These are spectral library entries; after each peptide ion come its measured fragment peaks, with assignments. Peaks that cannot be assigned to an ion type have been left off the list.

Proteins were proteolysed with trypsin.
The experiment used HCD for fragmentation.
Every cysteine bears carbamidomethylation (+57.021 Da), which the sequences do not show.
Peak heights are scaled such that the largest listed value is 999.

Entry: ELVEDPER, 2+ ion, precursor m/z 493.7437
158.092	12	y_1-NH3
175.119	164	y_1
185.164	33	int LV-CO
201.123	54	int VE-CO
213.160	14	int LV
215.139	378	a_2
225.123	48	b_2-H2O
227.102	15	int PE
229.117	52	int VE
243.134	153	b_2
304.161	13	y_2
324.192	39	b_3-H2O
326.135	11	int VED-H2O
344.145	27	int VED
383.204	14	y_3-H2O
384.186	66	y_3-NH3
401.214	999	y_3
499.217	10	y_4-NH3
516.240	200	y_4
627.271	89	y_5-H2O
645.282	380	y_5
744.351	328	y_6
857.441	10	y_7
Confidence: very strong

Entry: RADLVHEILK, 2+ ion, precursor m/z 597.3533
147.112	186	y_1
215.138	20	int EI-CO
242.186	17	y_2-H2O
243.131	19	int EI
260.196	216	y_2
343.171	108	b_3
346.694	276	b_6 2+
373.280	32	y_3
402.706	25	b_7-NH3 2+
411.215	999	b_7 2+
456.255	32	b_4
467.759	254	b_8 2+
524.304	34	b_9 2+
524.806	40	b_9 2+ 13C
527.328	30	a_5
555.322	254	b_5
692.386	152	b_6
804.392	30	b_7-NH3
821.421	214	b_7
906.518	29	a_8
934.510	138	b_8
1047.587	31	b_9
Confidence: very strong

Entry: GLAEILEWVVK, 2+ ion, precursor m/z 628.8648
143.118	953	a_2
147.113	219	y_1
157.133	16	int LA-CO
159.092	117	imm W
171.113	844	b_2
173.092	203	int AE-CO
185.129	29	int LA
199.179	47	int IL-CO
201.087	517	int AE
215.139	47	int EI-CO
227.175	78	int IL
242.150	486	b_3
243.133	108	int EI
246.181	270	y_2
258.160	75	int WV-CO
286.154	80	int WV
314.171	181	int LAE
316.129	133	int EW
338.208	26	int EIL-H2O
343.198	121	a_4
345.251	258	y_3
356.219	107	int EIL
371.192	209	b_4
397.188	43	int EWV-H2O
415.198	115	int EWV
427.258	30	int LAEI
429.212	263	int LEW
456.281	74	a_5
484.277	85	b_5
528.282	245	int LEWV
531.329	487	y_4
542.297	36	int ILEW
642.366	113	y_5-H2O
643.350	40	y_5-NH3
660.373	481	y_5
773.456	999	y_6
886.537	623	y_7
997.569	81	y_8-H2O
1015.585	324	y_8
1086.622	334	y_9
Confidence: very strong

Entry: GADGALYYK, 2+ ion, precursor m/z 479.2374
145.060	61	int DG-CO
147.113	472	y_1
159.076	20	int AD-CO
173.055	230	int DG
185.128	18	int AL
187.072	114	int AD
216.098	63	a_3
226.082	36	b_3-H2O
242.150	269	int GAL
244.092	798	b_3
249.160	115	int LY-CO
277.154	136	int LY
292.164	154	y_2-H2O
299.140	185	int YY-CO
301.114	59	b_4
310.175	999	y_2
327.131	83	int YY
329.181	65	y_5 2+
344.155	19	a_5
348.192	33	int ALY
354.140	19	b_5-H2O
357.176	403	int DGAL
372.150	30	b_5
405.213	87	int GALY
440.216	85	int LYY
473.238	735	y_3
586.324	431	y_4
630.286	27	b_7-H2O
657.361	208	y_5
714.381	603	y_6
811.402	104	y_7-H2O
829.408	805	y_7
Confidence: very strong

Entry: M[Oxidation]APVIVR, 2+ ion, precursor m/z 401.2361
155.081	72	b_2-CH4SO
158.092	24	y_1-NH3
175.119	380	y_1
191.084	588	a_2
219.079	89	b_2
252.133	17	b_3-CH4SO
257.161	30	y_2-NH3
274.187	93	y_2
292.200	198	y_5 2+
310.212	60	int PVI
369.236	153	precursor-CH4SO 2+
387.270	231	y_3
409.280	17	int PVIV
486.340	174	y_4
566.367	28	y_5-NH3
583.391	999	y_5
654.430	79	y_6
Confidence: very strong